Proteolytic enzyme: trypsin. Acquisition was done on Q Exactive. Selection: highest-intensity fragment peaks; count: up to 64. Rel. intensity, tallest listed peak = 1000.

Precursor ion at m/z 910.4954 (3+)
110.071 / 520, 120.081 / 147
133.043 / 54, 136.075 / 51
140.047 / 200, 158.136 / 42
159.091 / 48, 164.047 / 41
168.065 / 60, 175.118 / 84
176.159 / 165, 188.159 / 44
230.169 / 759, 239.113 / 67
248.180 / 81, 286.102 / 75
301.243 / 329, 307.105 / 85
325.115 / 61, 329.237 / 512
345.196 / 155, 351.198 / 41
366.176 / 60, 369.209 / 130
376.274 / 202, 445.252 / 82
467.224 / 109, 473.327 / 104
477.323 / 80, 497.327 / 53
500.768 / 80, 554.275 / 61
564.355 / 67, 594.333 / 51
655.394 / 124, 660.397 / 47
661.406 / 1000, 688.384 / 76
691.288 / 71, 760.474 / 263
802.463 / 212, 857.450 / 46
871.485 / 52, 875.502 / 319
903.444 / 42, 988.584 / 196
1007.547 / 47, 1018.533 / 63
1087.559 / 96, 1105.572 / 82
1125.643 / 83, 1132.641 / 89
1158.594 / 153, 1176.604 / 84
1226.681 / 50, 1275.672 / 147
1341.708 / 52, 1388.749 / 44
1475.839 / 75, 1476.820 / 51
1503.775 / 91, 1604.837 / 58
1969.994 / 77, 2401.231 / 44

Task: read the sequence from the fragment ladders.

Charge 3+ and m/z 910.4954 put the neutral mass of the precursor at 2728.464 Da.

y ions in order from the C-terminus, measured from water plus a proton (19.018):
y1 376.274: +357.256 = K(+229.16)
y2 477.323: +101.049 = T
y3 564.355: +87.032 = S
y4 661.406: +97.051 = P
y5 760.474: +99.068 = V
y6 875.502: +115.028 = D
y7 988.584: +113.082 = L/I
y8 1125.643: +137.059 = H
y9 1226.681: +101.038 = T
y10 1341.708: +115.027 = D
y(n) 2401.231: +1059.523 = a gap of unknown composition
Gap from the last y ion to MH+: 328.24 = V with the terminal +229.16

Reading from the N-terminal end, the b series starts at a proton (1.007):
b1 329.237: +328.230 = V with the terminal +229.16
b3 497.327: +168.090 = possibly A + P (order not shown)
b5 655.394: +158.067 = possibly A + S, or G + T (order not shown)
b6 802.463: +147.069 = F
b8 1018.533: +216.070 = possibly D + T, or E + S (order not shown)
b9 1105.572: +87.039 = S
b10 1176.604: +71.032 = A
b11 1275.672: +99.068 = V
b12 1388.749: +113.077 = L/I
b13 1503.775: +115.026 = D
b14 1604.837: +101.062 = T
b(n) 1969.994: +365.157 = a gap of unknown composition

These singly charged ions give only part of the sequence: [TMT6plex]-V[168.090 Da][158.067 Da]F[216.070 Da]SAVLDTHLDVPSTK[TMT6plex]. Leu and Ile weigh the same, so both are written L.

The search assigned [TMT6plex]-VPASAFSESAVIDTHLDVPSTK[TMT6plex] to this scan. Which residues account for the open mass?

PA accounts for the 168.090 gap (calc. 168.090).
SA accounts for the 158.067 gap (calc. 158.069).
SE accounts for the 216.070 gap (calc. 216.075).
Its calculated mass is 2728.469 Da, and the precursor gives 2728.464.

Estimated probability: 0.99
Explained peaks: H immonium 110.071, F immonium 120.081, intact tag 230.169, internal TH 239.113, a1 301.243, b1 329.237, internal HLD 366.176, y1 376.274, internal IDTH 467.224, y2 477.323, b3 497.327, y3 564.355, b5 655.394, y4 661.406, y5 760.474, b6 802.463, b7-H2O 871.485, y6 875.502, y7 988.584, b8 1018.533, b9-H2O 1087.559, b9 1105.572, y8 1125.643, b10-H2O 1158.594, b10 1176.604, y9 1226.681, b11 1275.672, y10 1341.708, b12 1388.749, b13 1503.775, b14 1604.837, b17 1969.994, y21 2401.231